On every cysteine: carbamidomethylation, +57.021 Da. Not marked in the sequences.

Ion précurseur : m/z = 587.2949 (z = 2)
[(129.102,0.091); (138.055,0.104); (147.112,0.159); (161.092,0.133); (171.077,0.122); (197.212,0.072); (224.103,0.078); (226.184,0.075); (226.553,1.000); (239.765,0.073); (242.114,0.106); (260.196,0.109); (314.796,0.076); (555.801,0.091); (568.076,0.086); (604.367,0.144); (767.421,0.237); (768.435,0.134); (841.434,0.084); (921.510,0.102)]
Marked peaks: 147.112 is y1 +K, 260.196 is y2 +I, 604.367 is y6, 767.421 is y7 +Y, 129.102 is y1-H2O, 921.510 is y9-CH4SO, 171.077 is b2-H2O, 242.114 is b3-H2O, 161.092 is a2
Best hit: STAM[+15.9949]YSGTVIK
Assignment confidence: 90%
Also possible: nothing close
Mods: oxidation on M4 | Intensity explained: 39% | Protein match: Glycoside hydrolase family 13 (Ferpe_1722, H9UE35) | Species: Fervidobacterium pennivorans | Order taken from the database: S1-M4, S6-V9

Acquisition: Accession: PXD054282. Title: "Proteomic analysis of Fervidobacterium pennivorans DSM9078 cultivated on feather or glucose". Sample source (organism): Fervidobacterium pennivorans DSM 9078. Conditions of this sample: strain: DSM 9078; genome: CP003260. Digested with trypsin. The experiment used Orbitrap Exploris 480 as its mass spectrometer.